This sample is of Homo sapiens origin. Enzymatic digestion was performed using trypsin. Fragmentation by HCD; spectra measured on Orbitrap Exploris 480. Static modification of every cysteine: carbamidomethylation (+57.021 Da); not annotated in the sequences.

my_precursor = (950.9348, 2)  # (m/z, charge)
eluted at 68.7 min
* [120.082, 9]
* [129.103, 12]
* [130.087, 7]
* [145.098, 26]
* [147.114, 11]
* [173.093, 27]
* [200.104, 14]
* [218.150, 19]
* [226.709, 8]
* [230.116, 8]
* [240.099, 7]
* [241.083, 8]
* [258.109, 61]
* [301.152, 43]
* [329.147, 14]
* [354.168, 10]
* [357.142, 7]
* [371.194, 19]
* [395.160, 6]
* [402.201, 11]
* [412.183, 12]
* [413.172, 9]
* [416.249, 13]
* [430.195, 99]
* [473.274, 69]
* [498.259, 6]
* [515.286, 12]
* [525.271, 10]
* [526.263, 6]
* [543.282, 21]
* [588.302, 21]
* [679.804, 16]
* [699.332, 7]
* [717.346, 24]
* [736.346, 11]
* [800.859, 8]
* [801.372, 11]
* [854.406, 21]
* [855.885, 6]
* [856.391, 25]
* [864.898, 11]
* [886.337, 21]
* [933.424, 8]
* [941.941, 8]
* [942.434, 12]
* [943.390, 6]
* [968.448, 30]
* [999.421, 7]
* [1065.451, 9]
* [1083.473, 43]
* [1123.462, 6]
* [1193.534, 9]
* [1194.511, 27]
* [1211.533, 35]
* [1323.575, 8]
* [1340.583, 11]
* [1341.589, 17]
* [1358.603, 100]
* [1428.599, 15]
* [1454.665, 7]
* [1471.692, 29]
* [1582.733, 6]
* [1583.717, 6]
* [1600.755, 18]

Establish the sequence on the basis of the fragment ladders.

The precursor appears at m/z 950.9348 with charge 2+; its neutral mass is 1899.855 Da.

Series: y; read from: C-terminus; start: water plus a proton (19.018):
y1 147.114: +128.096 = K
y2 218.150: +71.036 = A
y4 416.249: +198.099 = possibly P + T
y5 473.274: +57.025 = G
y6 588.302: +115.028 = D
y7 717.346: +129.044 = E
y8 854.406: +137.060 = H
y9 968.448: +114.042 = N
y10 1083.473: +115.025 = D
y11 1211.533: +128.060 = Q
y12 1358.603: +147.070 = F
y13 1471.692: +113.089 = L/I
Between the last y ion and the whole peptide (MH+): 429.17 = a stretch that the mass alone does not identify

We read the b series from the N-terminus, starting from a proton (1.007):
b2 173.093: +172.086 = possibly A + T
b3 301.152: +128.059 = Q
b4 430.195: +129.043 = E
b5 543.282: +113.087 = L/I
b ion 933.424: +390.142 = a stretch that the mass alone does not identify
b ion 1428.599: +495.175 = a stretch that the mass alone does not identify

That gives [172.086]QELFQDNHEDG[198.099]AK; these steps do not settle the rest. Any L could be I.

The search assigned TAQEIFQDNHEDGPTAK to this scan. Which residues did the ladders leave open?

172.086: TA, 172.085 by calculation
198.099: PT, 198.100 by calculation
The whole peptide comes to 1899.860 Da, against 1899.855 measured.

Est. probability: 99%
Marked peaks: 120.082 immonium F, 129.103 y1-18, 130.087 y1-17, 145.098 a2, 147.114 y1, 173.093 b2, 200.104 int(AQ), 218.150 y2, 230.116 int(QE-28), 240.099 int(QE-18), 258.109 int(QE), 301.152 b3, 329.147 int(AQE), 371.194 int(QEI), 402.201 a4, 412.183 b4-18, 413.172 b4-17, 416.249 y4, 430.195 b4, 473.274 y5, 515.286 a5, 525.271 b5-18, 543.282 b5, 588.302 y6, 679.804 y12^2, 699.332 y7-18, 717.346 y7, 736.346 y13^2, 800.859 y14^2, 801.372 b7-17, 854.406 y8, 855.885 y15-18^2, 856.391 y15-17^2, 864.898 y15^2, 933.424 b8, 941.941 parent-18^2, 942.434 parent-17^2, 968.448 y9, 1065.451 y10-18, 1083.473 y10, 1193.534 y11-18, 1194.511 y11-17, 1211.533 y11, 1340.583 y12-18, 1341.589 y12-17, 1358.603 y12, 1428.599 b12, 1454.665 y13-17, 1471.692 y13, 1582.733 y14-18, 1583.717 y14-17